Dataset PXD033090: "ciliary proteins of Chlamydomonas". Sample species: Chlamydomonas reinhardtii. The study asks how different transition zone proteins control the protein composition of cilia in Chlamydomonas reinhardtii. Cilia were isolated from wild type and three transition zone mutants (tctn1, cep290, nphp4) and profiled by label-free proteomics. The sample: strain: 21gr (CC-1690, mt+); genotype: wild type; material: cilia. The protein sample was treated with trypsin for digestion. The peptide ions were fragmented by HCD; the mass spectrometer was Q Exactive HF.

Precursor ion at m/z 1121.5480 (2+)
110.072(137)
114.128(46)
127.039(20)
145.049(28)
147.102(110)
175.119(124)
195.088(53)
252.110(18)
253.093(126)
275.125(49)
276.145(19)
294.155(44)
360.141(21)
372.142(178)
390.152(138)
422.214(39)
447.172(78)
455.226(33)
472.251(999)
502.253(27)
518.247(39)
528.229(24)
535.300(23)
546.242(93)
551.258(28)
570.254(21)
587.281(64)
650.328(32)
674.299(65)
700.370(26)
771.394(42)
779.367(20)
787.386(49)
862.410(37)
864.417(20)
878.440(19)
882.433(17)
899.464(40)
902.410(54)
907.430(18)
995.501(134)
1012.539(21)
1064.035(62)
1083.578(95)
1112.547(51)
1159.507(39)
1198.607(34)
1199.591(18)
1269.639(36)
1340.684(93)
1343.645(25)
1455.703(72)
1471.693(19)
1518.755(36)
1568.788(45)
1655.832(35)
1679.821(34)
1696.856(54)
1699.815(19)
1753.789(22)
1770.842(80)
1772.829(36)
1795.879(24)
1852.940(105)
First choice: DHHGVQLDAADAIQAIDPAER
How sure: very high
PTMs: none; Precursor error: +1.8 ppm; Matched intensity: 85%; Backbone bonds with an ion: 18 of 20; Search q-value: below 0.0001; Protein match: Flagellar radial spoke protein 1 (RSP1, Q27YU0); Location: 193-213; Measured neutral mass: 2241.081 Da
Matched peaks:
* 110.072 = immonium H
* 175.119 = y1
* 195.088 = internal HG
* 253.093 = b2
* 275.125 = internal HH
* 294.155 = internal HGV
* 372.142 = b3-H2O
* 390.152 = b3
* 422.214 = internal HGVQ
* 447.172 = b4
* 455.226 = y4-NH3
* 472.251 = y4
* 518.247 = a5
* 528.229 = b5-H2O
* 546.242 = b5
* 570.254 = y5-NH3
* 587.281 = y5
* 674.299 = b6
* 700.370 = y6
* 771.394 = y7
* 787.386 = b7
* 882.433 = y8-NH3
* 899.464 = y8
* 902.410 = b8
* 995.501 = y19²⁺
* 1012.539 = y9
* 1064.035 = y20²⁺
* 1083.578 = y10
* 1112.547 = parent-H2O²⁺
* 1159.507 = b11
* 1198.607 = y11
* 1269.639 = y12
* 1340.684 = y13
* 1343.645 = b13
* 1455.703 = y14
* 1471.693 = b14
* 1568.788 = y15
* 1655.832 = b16
* 1679.821 = y16-NH3
* 1696.856 = y16
* 1770.842 = b17
* 1852.940 = y18